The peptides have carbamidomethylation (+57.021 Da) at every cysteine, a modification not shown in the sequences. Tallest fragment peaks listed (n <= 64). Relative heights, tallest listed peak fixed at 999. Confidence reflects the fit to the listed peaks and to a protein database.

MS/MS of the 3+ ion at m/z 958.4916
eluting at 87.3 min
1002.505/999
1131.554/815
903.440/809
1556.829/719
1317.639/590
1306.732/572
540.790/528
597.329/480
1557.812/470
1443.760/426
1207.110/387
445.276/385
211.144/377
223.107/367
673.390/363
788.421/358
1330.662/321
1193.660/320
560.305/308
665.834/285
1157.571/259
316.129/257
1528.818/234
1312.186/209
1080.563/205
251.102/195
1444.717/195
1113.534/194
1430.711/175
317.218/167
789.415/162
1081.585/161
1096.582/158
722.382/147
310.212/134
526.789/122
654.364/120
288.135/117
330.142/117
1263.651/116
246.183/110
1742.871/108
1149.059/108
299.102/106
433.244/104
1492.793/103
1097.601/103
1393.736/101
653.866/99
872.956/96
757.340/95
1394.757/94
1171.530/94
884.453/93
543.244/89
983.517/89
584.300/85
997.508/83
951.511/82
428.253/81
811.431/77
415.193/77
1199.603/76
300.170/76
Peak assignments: 246.183 y(2); 317.218 y(3); 445.276 y(4); 673.390 y(6); 788.421 y(7); 903.440 y(8); 1002.505 y(9); 1131.554 y(10); 1317.639 y(11); 1430.711 y(12); 1207.110 y(20)^2+; 1263.651 y(21)^2+; 1312.186 y(22)^2+; 251.102 b(2); 560.305 b(5); 1330.662 b(11); 665.834 b(11)^2+; 1443.760 b(12); 722.382 b(12)^2+; 1556.829 b(13); 1157.571 b(19)^2+; 428.253 y(4)-NH3; 1113.534 y(10)-H2O; 330.142 b(3)-H2O; 1149.059 b(19)-NH3^2+; 223.107 a(2); 211.144 internal PI; 288.135 internal WE-CO; 300.170 internal LW; 310.212 internal PIV; 316.129 internal WE
Shortlist:
1. YSPIVQELRDELLWEVDDLDQAVK (0.99)
Modified residues: none | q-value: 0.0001 | From protein: Phosphatidylserine decarboxylase (ASPBRDRAFT_49221, A0A1L9U396) | Residues: 4-27 | Order not shown by the fragments: Y1-S2, Q6-E11, V23-K24

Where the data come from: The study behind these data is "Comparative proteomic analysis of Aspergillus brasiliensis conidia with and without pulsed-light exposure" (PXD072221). The sample originates from Aspergillus brasiliensis CBS 101740. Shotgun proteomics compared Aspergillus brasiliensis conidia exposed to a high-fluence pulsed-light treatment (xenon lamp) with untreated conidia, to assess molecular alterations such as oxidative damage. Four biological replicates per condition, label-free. The sample: strain: CBS 101740; material: conidia; treatment: untreated control; dose: 0 J/cm2. Cleaved with trypsin. Measured on Q Exactive HF.